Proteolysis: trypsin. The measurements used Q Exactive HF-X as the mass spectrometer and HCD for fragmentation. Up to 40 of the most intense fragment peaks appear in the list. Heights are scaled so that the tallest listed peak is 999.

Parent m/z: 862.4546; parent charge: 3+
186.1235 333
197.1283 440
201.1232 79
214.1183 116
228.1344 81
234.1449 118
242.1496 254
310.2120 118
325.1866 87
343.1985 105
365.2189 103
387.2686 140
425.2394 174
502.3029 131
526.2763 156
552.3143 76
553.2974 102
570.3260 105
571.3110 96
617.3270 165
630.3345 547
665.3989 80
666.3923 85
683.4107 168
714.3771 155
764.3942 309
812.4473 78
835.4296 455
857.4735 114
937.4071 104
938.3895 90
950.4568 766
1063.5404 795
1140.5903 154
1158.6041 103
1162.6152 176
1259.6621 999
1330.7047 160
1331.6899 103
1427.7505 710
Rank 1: LQTINIESTSAPAPVIDAFDDVIR (99%)
Mods: none
Formula: C114H185N29O39
Matched intensity: 86%
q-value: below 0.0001
Ion assignments:
186.1235 333 unassigned
197.1283 440 internal PV
201.1232 79 unassigned
214.1183 116 unassigned
228.1344 81 internal IN
234.1449 118 unassigned
242.1496 254 b2
310.2120 118 internal PVI
325.1866 87 b3-H2O
343.1985 105 b3
365.2189 103 internal PAPV
387.2686 140 y3
425.2394 174 internal PVID
502.3029 131 y4
526.2763 156 unassigned
552.3143 76 b5-H2O
553.2974 102 b5-NH3
570.3260 105 b5
571.3110 96 unassigned
617.3270 165 y5
630.3345 547 y11²⁺
665.3989 80 b6-H2O
666.3923 85 b6-NH3
683.4107 168 b6
714.3771 155 y13²⁺
764.3942 309 y6
812.4473 78 b7
835.4296 455 y7
857.4735 114 unassigned
937.4071 104 unassigned
938.3895 90 unassigned
950.4568 766 y8
1063.5404 795 y9
1140.5903 154 b11-H2O
1158.6041 103 b11
1162.6152 176 y10
1259.6621 999 y11
1330.7047 160 y12
1331.6899 103 unassigned
1427.7505 710 y13